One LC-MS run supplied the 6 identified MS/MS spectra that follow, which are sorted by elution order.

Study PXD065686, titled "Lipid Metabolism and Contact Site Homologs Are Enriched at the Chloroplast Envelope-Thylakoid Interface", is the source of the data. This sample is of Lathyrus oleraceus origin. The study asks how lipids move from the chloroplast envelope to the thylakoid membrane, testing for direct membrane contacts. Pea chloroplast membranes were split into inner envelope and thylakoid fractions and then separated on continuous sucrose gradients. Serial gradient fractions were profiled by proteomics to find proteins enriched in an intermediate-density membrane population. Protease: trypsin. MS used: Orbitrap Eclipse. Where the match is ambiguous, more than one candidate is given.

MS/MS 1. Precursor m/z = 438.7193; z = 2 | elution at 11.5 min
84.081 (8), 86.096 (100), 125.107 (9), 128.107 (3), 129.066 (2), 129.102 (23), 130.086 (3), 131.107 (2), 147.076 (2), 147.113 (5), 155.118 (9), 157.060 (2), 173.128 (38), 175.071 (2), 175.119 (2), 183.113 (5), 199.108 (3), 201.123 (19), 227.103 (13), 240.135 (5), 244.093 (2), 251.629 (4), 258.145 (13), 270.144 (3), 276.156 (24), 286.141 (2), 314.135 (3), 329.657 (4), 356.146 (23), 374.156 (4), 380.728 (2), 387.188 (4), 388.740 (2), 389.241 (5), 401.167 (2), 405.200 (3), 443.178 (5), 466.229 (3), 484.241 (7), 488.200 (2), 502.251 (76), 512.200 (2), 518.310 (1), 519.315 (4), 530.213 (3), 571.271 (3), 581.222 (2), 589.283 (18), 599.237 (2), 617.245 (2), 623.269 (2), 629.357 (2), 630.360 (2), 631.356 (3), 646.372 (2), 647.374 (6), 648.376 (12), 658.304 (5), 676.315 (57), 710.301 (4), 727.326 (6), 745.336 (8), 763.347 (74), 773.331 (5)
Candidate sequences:
  LSSSPEEK (99%)
Matched peaks:
84.081 8 Imm-K-17
86.096 100 Imm-L/I
125.107 9 none
128.107 3 none
129.066 2 none
129.102 23 y1-18
130.086 3 y1-17
131.107 2 none
147.076 2 int(SS-28)
147.113 5 y1
155.118 9 none
157.060 2 int(SS-18)
173.128 38 a2
175.071 2 int(SS)
175.119 2 none
183.113 5 b2-18
199.108 3 int(PE-28)
201.123 19 b2
227.103 13 int(PE)
240.135 5 none
244.093 2 none
251.629 4 y4^2+
258.145 13 y2-18
270.144 3 b3-18
276.156 24 y2
286.141 2 y5-18^2+
314.135 3 int(SPE)
329.657 4 y6-18^2+
356.146 23 int(PEE)
374.156 4 none
380.728 2 none
387.188 4 y3-18
388.740 2 none
389.241 5 none
401.167 2 int(SSPE)
405.200 3 y3
443.178 5 int(SPEE)
466.229 3 none
484.241 7 y4-18
488.200 2 none
502.251 76 y4
512.200 2 none
518.310 1 none
519.315 4 none
530.213 3 none
571.271 3 y5-18
581.222 2 none
589.283 18 y5
599.237 2 none
617.245 2 none
623.269 2 none
629.357 2 none
630.360 2 none
631.356 3 none
646.372 2 none
647.374 6 none
648.376 12 none
658.304 5 y6-18
676.315 57 y6
710.301 4 none
727.326 6 none
745.336 8 y7-18
763.347 74 y7
773.331 5 none

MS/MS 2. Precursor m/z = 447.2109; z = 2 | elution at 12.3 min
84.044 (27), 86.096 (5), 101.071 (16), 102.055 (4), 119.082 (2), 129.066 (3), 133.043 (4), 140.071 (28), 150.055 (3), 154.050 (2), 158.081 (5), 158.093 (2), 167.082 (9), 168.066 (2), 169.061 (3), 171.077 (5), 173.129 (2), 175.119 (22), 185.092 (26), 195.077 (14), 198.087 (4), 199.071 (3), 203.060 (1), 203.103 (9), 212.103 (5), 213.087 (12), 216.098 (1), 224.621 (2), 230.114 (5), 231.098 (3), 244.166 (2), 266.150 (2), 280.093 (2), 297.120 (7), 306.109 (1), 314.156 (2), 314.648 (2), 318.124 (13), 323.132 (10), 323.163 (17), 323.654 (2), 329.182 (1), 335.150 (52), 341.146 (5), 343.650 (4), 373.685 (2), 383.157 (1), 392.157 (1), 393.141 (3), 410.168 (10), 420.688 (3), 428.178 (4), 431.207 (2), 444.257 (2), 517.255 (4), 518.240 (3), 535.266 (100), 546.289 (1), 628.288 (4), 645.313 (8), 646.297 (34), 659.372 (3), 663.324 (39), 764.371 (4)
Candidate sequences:
  ETQSLC(+57.02)R (99%)
Matched peaks:
84.044 27 Imm-E-18
86.096 5 Imm-L/I
101.071 16 Imm-Q
102.055 4 a1
119.082 2 none
129.066 3 none
133.043 4 Imm-C(cam)
140.071 28 none
150.055 3 none
154.050 2 none
158.081 5 none
158.093 2 y1-17
167.082 9 none
168.066 2 none
169.061 3 none
171.077 5 none
173.129 2 none
175.119 22 y1
185.092 26 none
195.077 14 none
198.087 4 int(QS-18)
199.071 3 none
203.060 1 none
203.103 9 a2
212.103 5 int(TQ-18)
213.087 12 b2-18
216.098 1 int(QS)
224.621 2 none
230.114 5 int(TQ)
231.098 3 b2
244.166 2 none
266.150 2 none
280.093 2 none
297.120 7 none
306.109 1 none
314.156 2 none
314.648 2 none
318.124 13 y2-17
323.132 10 none
323.163 17 y5-18^2+
323.654 2 y5-17^2+
329.182 1 int(QSL)
335.150 52 y2
341.146 5 b3-18
343.650 4 none
373.685 2 y6-18^2+
383.157 1 none
392.157 1 none
393.141 3 none
410.168 10 none
420.688 3 none
428.178 4 b4-18
431.207 2 y3-17
444.257 2 none
517.255 4 y4-18
518.240 3 y4-17
535.266 100 y4
546.289 1 none
628.288 4 none
645.313 8 y5-18
646.297 34 y5-17
659.372 3 none
663.324 39 y5
764.371 4 y6

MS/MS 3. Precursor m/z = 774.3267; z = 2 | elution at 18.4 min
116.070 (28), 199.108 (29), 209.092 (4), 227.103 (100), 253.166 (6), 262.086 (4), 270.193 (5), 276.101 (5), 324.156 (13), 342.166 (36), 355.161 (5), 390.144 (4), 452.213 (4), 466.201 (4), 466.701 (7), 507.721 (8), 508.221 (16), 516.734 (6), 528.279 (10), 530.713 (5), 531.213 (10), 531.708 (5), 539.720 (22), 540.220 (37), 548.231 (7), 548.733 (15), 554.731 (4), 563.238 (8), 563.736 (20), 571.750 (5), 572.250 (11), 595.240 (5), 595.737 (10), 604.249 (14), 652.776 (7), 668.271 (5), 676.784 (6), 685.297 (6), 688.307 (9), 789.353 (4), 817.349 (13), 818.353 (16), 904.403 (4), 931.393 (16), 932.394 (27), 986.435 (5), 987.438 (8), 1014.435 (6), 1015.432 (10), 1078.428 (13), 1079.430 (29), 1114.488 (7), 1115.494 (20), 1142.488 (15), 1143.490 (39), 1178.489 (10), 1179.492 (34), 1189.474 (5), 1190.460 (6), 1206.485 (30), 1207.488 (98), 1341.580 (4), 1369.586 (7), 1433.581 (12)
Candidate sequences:
  IREEC(+57.02)ENM(+15.99)QPEP (99%)
Matched peaks:
116.070 28 y1
199.108 29 none
209.092 4 none
227.103 100 y2-18
253.166 6 b2-17
262.086 4 none
270.193 5 b2
276.101 5 none
324.156 13 y3-18
342.166 36 y3
355.161 5 int(QPE)
390.144 4 int(NM(+15.99)Q)
452.213 4 y4-18
466.201 4 b7^2+
466.701 7 none
507.721 8 none
508.221 16 none
516.734 6 none
528.279 10 b4
530.713 5 b8-18^2+
531.213 10 none
531.708 5 none
539.720 22 b8^2+
540.220 37 none
548.231 7 none
548.733 15 none
554.731 4 none
563.238 8 none
563.736 20 none
571.750 5 none
572.250 11 none
595.240 5 b9-17^2+
595.737 10 none
604.249 14 none
652.776 7 none
668.271 5 none
676.784 6 none
685.297 6 none
688.307 9 b5
789.353 4 a6
817.349 13 b6
818.353 16 none
904.403 4 none
931.393 16 b7
932.394 27 none
986.435 5 none
987.438 8 none
1014.435 6 b8-64
1015.432 10 none
1078.428 13 b8
1079.430 29 none
1114.488 7 none
1115.494 20 none
1142.488 15 b9-64
1143.490 39 none
1178.489 10 a9
1179.492 34 none
1189.474 5 b9-17
1190.460 6 none
1206.485 30 b9
1207.488 98 none
1341.580 4 none
1369.586 7 none
1433.581 12 none

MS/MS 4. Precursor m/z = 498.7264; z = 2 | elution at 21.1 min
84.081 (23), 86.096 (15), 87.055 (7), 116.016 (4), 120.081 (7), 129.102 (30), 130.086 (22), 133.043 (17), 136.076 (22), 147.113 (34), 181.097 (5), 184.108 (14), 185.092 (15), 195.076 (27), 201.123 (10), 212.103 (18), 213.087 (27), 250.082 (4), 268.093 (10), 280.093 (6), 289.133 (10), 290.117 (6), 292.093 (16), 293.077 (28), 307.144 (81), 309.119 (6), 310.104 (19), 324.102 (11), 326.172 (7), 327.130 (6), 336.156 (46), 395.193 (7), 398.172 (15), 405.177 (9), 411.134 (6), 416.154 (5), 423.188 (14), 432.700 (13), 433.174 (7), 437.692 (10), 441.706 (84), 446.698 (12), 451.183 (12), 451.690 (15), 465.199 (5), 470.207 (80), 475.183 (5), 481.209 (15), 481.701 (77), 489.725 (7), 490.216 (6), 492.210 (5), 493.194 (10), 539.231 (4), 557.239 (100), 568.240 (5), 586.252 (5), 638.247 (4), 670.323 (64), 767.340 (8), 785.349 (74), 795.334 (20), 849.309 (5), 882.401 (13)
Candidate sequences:
  NPDLSYC(+57.02)K (99%)
Matched peaks:
84.081 23 Imm-K-17
86.096 15 Imm-L/I
87.055 7 a1
116.016 4 none
120.081 7 none
129.102 30 y1-18
130.086 22 y1-17
133.043 17 Imm-C(cam)
136.076 22 Imm-Y
147.113 34 y1
181.097 5 none
184.108 14 a2
185.092 15 int(PD-28)
195.076 27 b2-17
201.123 10 int(LS)
212.103 18 b2
213.087 27 int(PD)
250.082 4 none
268.093 10 none
280.093 6 none
289.133 10 y2-18
290.117 6 y2-17
292.093 16 none
293.077 28 none
307.144 81 y2
309.119 6 b3-18
310.104 19 b3-17
324.102 11 int(YC(+57.02))
326.172 7 int(PDL)
327.130 6 b3
336.156 46 none
395.193 7 none
398.172 15 none
405.177 9 none
411.134 6 int(SYC(+57.02))
416.154 5 none
423.188 14 b4-17
432.700 13 y7-18^2+
433.174 7 none
437.692 10 none
441.706 84 y7^2+
446.698 12 none
451.183 12 none
451.690 15 none
465.199 5 none
470.207 80 y3
475.183 5 none
481.209 15 none
481.701 77 none
489.725 7 precursor-18^2+
490.216 6 precursor-17^2+
492.210 5 none
493.194 10 none
539.231 4 y4-18
557.239 100 y4
568.240 5 none
586.252 5 none
638.247 4 none
670.323 64 y5
767.340 8 y6-18
785.349 74 y6
795.334 20 none
849.309 5 none
882.401 13 y7

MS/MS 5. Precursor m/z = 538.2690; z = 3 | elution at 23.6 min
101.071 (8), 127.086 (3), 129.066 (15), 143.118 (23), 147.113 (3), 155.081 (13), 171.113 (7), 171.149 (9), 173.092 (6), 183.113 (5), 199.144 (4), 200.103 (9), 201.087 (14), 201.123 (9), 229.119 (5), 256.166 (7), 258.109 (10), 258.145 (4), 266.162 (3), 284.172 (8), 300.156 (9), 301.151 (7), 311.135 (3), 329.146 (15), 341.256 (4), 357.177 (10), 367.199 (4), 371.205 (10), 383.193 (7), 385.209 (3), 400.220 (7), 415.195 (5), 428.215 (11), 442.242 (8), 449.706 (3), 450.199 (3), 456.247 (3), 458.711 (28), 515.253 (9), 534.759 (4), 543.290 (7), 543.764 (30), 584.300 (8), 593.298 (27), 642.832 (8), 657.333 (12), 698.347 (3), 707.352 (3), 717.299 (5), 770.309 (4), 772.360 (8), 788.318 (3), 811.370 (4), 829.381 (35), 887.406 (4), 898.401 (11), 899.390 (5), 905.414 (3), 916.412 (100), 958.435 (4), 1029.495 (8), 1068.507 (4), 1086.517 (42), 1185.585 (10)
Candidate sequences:
  AGAEVVGISGDNTASHK (99%)
Matched peaks:
101.071 8 a2
127.086 3 none
129.066 15 b2
143.118 23 int(GI-28)
147.113 3 y1
155.081 13 int(TA-18)
171.113 7 int(GI)
171.149 9 int(VV-28)
173.092 6 int(TA)
183.113 5 int(IS-18)
199.144 4 int(VV)
200.103 9 b3
201.087 14 int(AE)
201.123 9 int(IS)
229.119 5 int(EV)
256.166 7 int(VVG)
258.109 10 int(GAE)
258.145 4 int(GIS)
266.162 3 y2-18
284.172 8 y2
300.156 9 int(AEV)
301.151 7 a4
311.135 3 b4-18
329.146 15 b4
341.256 4 none
357.177 10 int(GAEV)
367.199 4 none
371.205 10 y3
383.193 7 none
385.209 3 int(EVVG)
400.220 7 a5
415.195 5 y8^2+
428.215 11 b5
442.242 8 y4
449.706 3 y9-18^2+
450.199 3 y9-17^2+
456.247 3 none
458.711 28 y9^2+
515.253 9 y10^2+
534.759 4 y11-18^2+
543.290 7 y5
543.764 30 y11^2+
584.300 8 b7
593.298 27 y12^2+
642.832 8 y13^2+
657.333 12 y6
698.347 3 y14-18^2+
707.352 3 y14^2+
717.299 5 none
770.309 4 none
772.360 8 y7
788.318 3 none
811.370 4 y8-18
829.381 35 y8
887.406 4 none
898.401 11 y9-18
899.390 5 y9-17
905.414 3 none
916.412 100 y9
958.435 4 none
1029.495 8 y10
1068.507 4 y11-18
1086.517 42 y11
1185.585 10 y12

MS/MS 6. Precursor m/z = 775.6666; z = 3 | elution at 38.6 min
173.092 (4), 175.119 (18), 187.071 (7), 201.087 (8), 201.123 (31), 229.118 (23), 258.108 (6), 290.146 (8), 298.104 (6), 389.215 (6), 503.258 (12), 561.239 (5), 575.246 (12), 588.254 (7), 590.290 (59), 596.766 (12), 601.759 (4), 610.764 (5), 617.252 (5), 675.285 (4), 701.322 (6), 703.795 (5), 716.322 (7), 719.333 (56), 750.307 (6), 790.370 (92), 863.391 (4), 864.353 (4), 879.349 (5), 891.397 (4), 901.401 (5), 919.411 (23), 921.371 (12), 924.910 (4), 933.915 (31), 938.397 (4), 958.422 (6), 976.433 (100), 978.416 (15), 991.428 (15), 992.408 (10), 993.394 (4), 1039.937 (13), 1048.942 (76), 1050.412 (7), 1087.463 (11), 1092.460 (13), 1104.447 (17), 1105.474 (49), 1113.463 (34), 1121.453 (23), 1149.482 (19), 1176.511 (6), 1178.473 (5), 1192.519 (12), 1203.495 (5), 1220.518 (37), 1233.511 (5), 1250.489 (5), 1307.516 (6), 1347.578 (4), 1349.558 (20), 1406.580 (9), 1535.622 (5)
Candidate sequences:
  VEDDTRFDNGAEGEAESNVDR (99%)
Matched peaks:
173.092 4 int(AE-28)
175.119 18 y1
187.071 7 int(EG)
201.087 8 int(AE)
201.123 31 a2
229.118 23 b2
258.108 6 int(GAE)
290.146 8 y2
298.104 6 none
389.215 6 y3
503.258 12 y4
561.239 5 none
575.246 12 b10^2+
588.254 7 none
590.290 59 y5
596.766 12 none
601.759 4 b11-18^2+
610.764 5 b11^2+
617.252 5 none
675.285 4 b12^2+
701.322 6 y6-18
703.795 5 b13^2+
716.322 7 b6
719.333 56 y6
750.307 6 none
790.370 92 y7
863.391 4 b7
864.353 4 none
879.349 5 none
891.397 4 none
901.401 5 y8-18
919.411 23 y8
921.371 12 none
924.910 4 y17-18^2+
933.915 31 y17^2+
938.397 4 none
958.422 6 y9-18
976.433 100 y9
978.416 15 b8
991.428 15 y18^2+
992.408 10 none
993.394 4 none
1039.937 13 y19-18^2+
1048.942 76 y19^2+
1050.412 7 none
1087.463 11 y10-18
1092.460 13 b9
1104.447 17 none
1105.474 49 y10
1113.463 34 y20^2+
1121.453 23 none
1149.482 19 b10
1176.511 6 y11
1178.473 5 none
1192.519 12 a11
1203.495 5 b11-17
1220.518 37 b11
1233.511 5 none
1250.489 5 none
1307.516 6 none
1347.578 4 y13
1349.558 20 b12
1406.580 9 b13
1535.622 5 b14